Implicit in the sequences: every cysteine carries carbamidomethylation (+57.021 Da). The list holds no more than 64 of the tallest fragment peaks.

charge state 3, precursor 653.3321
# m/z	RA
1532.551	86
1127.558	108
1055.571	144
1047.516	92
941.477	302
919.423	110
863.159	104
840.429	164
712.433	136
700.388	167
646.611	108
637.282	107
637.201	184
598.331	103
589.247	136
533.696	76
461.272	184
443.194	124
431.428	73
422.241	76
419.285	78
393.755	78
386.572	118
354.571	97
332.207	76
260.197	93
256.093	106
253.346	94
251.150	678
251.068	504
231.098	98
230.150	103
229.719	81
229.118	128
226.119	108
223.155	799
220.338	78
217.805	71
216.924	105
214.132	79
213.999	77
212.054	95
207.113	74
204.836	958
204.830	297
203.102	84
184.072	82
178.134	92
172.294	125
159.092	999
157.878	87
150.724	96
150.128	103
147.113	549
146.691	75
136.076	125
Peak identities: y1 = 147.113 | immonium W = 159.092 | b2 = 230.150 | y5 = 461.272 | y6 = 598.331 | b6 = 700.388 | y8 = 840.429 | y9 = 941.477 | y10 = 1127.558
Putative peptide: KTEVEIMWTNQHGTGVK (prob. 99%)
Theoretical neutral mass: 1956.9727 Da
Error: +0.9 ppm
Matched intensity: 27%
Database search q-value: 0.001
Measured neutral mass: 1956.974 Da

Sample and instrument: Proteolytic enzyme: trypsin. Data acquired on Q Exactive.